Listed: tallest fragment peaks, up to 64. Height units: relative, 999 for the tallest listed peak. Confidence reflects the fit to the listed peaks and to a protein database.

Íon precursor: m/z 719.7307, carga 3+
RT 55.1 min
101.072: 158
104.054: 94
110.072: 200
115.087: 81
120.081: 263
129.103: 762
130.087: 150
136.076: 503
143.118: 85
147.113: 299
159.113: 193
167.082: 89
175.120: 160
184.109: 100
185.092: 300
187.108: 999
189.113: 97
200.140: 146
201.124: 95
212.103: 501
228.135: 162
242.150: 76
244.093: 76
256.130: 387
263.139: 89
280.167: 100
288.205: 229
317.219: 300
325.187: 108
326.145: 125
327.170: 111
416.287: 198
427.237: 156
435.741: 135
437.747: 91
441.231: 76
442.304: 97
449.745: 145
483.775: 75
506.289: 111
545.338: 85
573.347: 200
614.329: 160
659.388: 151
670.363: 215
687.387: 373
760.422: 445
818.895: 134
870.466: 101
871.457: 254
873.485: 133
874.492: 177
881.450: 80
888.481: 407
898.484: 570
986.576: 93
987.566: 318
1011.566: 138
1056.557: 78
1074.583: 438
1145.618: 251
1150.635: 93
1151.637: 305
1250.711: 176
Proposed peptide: KTVLMNPNIASVQTNEVGLK as its M+1 isotope
Chance of being right: 90%
Modified residues: none | Molecular formula: C93H162N26O30S | Calculated monoisotopic mass: 2155.1671 Da | Explained intensity: 65% | Backbone bonds with an ion: 11 of 19 | Source protein: Carbamoyl-phosphate synthase [ammonia], mitochondrial (CPS1, P31327) | Location: 458-477 | Protein's organism: Homo sapiens | Residues whose order the peaks leave open: K1-L4, P7-N8, S11-V12, T14-E16, G18-L19
Annotated peaks:
101.072: 158 imm(Q)
104.054: 94 imm(M)
110.072: 200 ?
115.087: 81 ?
120.081: 263 ?
129.103: 762 y(1)-H2O
130.087: 150 y(1)-NH3
136.076: 503 ?
143.118: 85 ?
147.113: 299 y(1)
159.113: 193 y(3)²⁺
167.082: 89 ?
175.120: 160 ?
184.109: 100 internal NP-CO
185.092: 300 ?
187.108: 999 internal SV
189.113: 97 ?
200.140: 146 internal NI-CO
201.124: 95 internal TV
212.103: 501 internal NP
228.135: 162 internal NI
242.150: 76 ?
244.093: 76 internal NE
256.130: 387 ?
263.139: 89 ?
280.167: 100 ?
288.205: 229 ?
317.219: 300 y(3)
325.187: 108 internal PNI
326.145: 125 internal NPN
327.170: 111 ?
416.287: 198 y(4)
427.237: 156 ?
435.741: 135 y(8)-H2O²⁺
437.747: 91 ?
441.231: 76 b(8)-NH3²⁺
442.304: 97 b(4)
449.745: 145 b(8)²⁺
483.775: 75 ?
506.289: 111 b(9)²⁺
545.338: 85 ?
573.347: 200 b(5)
614.329: 160 ?
659.388: 151 ?
670.363: 215 b(6)-NH3
687.387: 373 b(6)
760.422: 445 y(7)
818.895: 134 ?
870.466: 101 y(8)-H2O
871.457: 254 y(8)-NH3
873.485: 133 ?
874.492: 177 ?
881.450: 80 b(8)-NH3
888.481: 407 y(8)
898.484: 570 b(8)
986.576: 93 ?
987.566: 318 ?
1011.566: 138 b(9)
1056.557: 78 ?
1074.583: 438 y(10)
1145.618: 251 y(11)
1150.635: 93 ?
1151.637: 305 b(11)-H2O
1250.711: 176 ?

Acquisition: The sample material stems from Homo sapiens. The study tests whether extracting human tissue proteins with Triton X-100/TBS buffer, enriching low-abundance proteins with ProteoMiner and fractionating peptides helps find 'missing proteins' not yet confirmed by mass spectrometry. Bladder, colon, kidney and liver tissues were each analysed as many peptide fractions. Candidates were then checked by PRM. Method used for fragmentation: HCD.